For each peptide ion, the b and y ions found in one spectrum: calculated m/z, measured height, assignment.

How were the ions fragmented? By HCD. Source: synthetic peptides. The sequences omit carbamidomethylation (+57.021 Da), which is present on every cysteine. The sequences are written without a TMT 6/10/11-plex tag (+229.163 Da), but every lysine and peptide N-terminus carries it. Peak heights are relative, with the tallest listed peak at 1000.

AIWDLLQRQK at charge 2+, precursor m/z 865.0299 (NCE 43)
301.207,1000 [b1] 376.276,390 [y1] 414.291,400 [b2] 504.334,180 [y2] 507.835,160 [y6²⁺]
600.371,80 [b3] 613.366,30 [b8²⁺] 660.435,40 [y3] 715.398,520 [b4] 788.494,50 [y4]
828.482,170 [b5] 901.578,30 [y5] 941.566,90 [b6] 1014.662,280 [y6] 1069.624,50 [b7]
1129.689,70 [y7] 1315.768,70 [y8] 1428.852,30 [y9]

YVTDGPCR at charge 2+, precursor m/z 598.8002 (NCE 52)
175.119,740 [y1] 335.150,50 [y2] 353.153,20 [y6²⁺] 393.234,790 [b1] 432.202,70 [y3]
489.224,1000 [y4] 492.302,260 [b2] 593.350,80 [b3] 604.251,10 [y5] 705.298,10 [y6]
708.377,230 [b4] 765.398,100 [b5]

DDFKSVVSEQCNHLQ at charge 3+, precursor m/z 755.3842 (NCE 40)
147.076,270 [y1] 260.160,150 [y2] 345.197,270 [b1] 397.219,140 [y3] 460.224,540 [b2]
482.779,200 [b4²⁺] 526.295,490 [b5²⁺] 575.829,950 [b6²⁺] 607.292,60 [b3] 625.363,1000 [b7²⁺]
668.879,510 [b8²⁺] 733.401,800 [b9²⁺] 797.430,660 [b10²⁺] 877.445,210 [b11²⁺] 934.467,320 [b12²⁺]
964.550,50 [b4] 1051.582,40 [b5] 1150.651,60 [b6] 1249.719,80 [b7] 1465.794,30 [b9]

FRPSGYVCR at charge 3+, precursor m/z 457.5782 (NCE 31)
175.119,850 [y1] 217.613,60 [y3²⁺] 267.173,820 [b2²⁺] 299.144,50 [y4²⁺] 315.700,90 [b3²⁺]
335.150,320 [y2] 359.216,60 [b4²⁺] 377.239,210 [b1] 387.727,160 [b5²⁺] 419.697,250 [y7²⁺]
434.218,740 [y3] 469.258,800 [b6²⁺] 497.748,70 [y8²⁺] 518.792,1000 [b7²⁺] 533.340,70 [b2]
597.281,400 [y4] 598.808,610 [b8²⁺] 654.303,840 [y5] 741.335,450 [y6] 838.388,790 [y7]
937.509,120 [b6] 1036.578,40 [b7]

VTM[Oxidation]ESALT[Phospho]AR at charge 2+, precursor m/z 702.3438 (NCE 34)
175.119,550 [y1] 246.156,1000 [y2] 329.239,510 [b1] 430.286,130 [b2] 577.322,60 [b3]
698.323,20 [y6] 706.364,100 [b4] 793.396,50 [b5] 864.433,120 [b6]

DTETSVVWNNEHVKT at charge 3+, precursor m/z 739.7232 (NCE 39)
288.700,20 [y3²⁺] 345.197,290 [b1] 357.229,150 [y4²⁺] 446.245,200 [b2] 477.323,1000 [y2]
478.772,20 [y6²⁺] 535.793,20 [y7²⁺] 575.287,360 [b3] 576.392,520 [y3] 628.833,10 [y8²⁺]
676.335,280 [b4] 713.451,200 [y4] 763.367,830 [b5] 821.389,10 [b12²⁺] 842.493,50 [y5]
862.436,510 [b6] 956.536,40 [y6] 961.504,350 [b7] 1070.579,40 [y7] 1147.583,20 [b8]
1256.658,20 [y8] 1261.626,20 [b9]

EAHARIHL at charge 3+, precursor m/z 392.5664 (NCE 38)
132.102,200 [y1] 269.161,190 [y2] 284.158,380 [b3²⁺] 319.677,70 [b4²⁺] 359.213,620 [b1]
397.727,1000 [b5²⁺] 430.250,720 [b2] 454.269,120 [b6²⁺] 522.799,120 [b7²⁺] 538.346,50 [y4]
567.309,180 [b3] 609.383,190 [y5] 638.346,110 [b4] 794.447,50 [b5]

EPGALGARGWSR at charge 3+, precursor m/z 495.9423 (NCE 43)
175.119,470 [y1] 262.151,80 [y2] 359.213,740 [b1] 366.699,20 [y6²⁺] 395.209,50 [y7²⁺]
448.230,50 [y3] 451.751,30 [y8²⁺] 456.266,50 [b2] 491.288,50 [b8²⁺] 505.252,360 [y4]
513.287,570 [b3] 515.781,70 [y10²⁺] 519.798,30 [b9²⁺] 564.307,1000 [y11²⁺] 584.324,720 [b4]
612.838,20 [b10²⁺] 656.354,60 [b11²⁺] 697.408,70 [b5] 754.430,80 [b6] 789.411,20 [y7]
825.467,20 [b7] 1127.607,20 [y11]